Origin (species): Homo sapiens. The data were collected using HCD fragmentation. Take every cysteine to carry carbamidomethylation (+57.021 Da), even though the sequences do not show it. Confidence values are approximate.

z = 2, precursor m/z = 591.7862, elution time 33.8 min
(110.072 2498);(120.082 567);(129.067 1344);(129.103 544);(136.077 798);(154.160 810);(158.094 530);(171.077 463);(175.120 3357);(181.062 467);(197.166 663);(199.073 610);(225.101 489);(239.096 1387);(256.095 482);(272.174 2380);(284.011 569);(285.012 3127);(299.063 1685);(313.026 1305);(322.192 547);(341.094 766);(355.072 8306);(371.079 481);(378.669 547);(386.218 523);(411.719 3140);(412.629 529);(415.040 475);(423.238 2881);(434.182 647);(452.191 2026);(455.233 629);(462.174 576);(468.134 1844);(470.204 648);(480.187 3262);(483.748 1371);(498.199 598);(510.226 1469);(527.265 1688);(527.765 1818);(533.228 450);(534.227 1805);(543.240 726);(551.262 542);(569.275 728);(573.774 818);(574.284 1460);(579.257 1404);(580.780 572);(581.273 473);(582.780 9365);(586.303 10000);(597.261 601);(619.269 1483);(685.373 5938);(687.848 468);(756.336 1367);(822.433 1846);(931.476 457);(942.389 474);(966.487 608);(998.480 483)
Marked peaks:
- y1, 175.120
- y2, 322.192
- y3, 423.238
- y4, 586.303
- y5, 685.373
- y6, 822.433
- y6²⁺, 411.719
- y7²⁺, 455.233
- y8, 966.487
- y8²⁺, 483.748
- y9²⁺, 527.265
- b5, 498.199
- y1-NH3, 158.094
- y4-NH3, 569.275
- b2-H2O, 199.073
- b3-H2O, 256.095
- b5-H2O, 480.187
- b6-H2O, 579.257
- a5, 470.204
- parent-H2O²⁺, 582.780
- SH internal, 225.101
- imm(H), 110.072
- imm(F), 120.082
- imm(Y), 136.077
- y9²⁺+i, 527.765
Suggested sequence: ESGSHVYTFR
Estimated confidence: confident
PTMs: none; Calculated monoisotopic mass: 1181.5465 Da; Matched intensity: 55%; Backbone bonds with an ion: 9 of 9; Observed mass: 1181.558 Da; Residues whose order the peaks leave open: none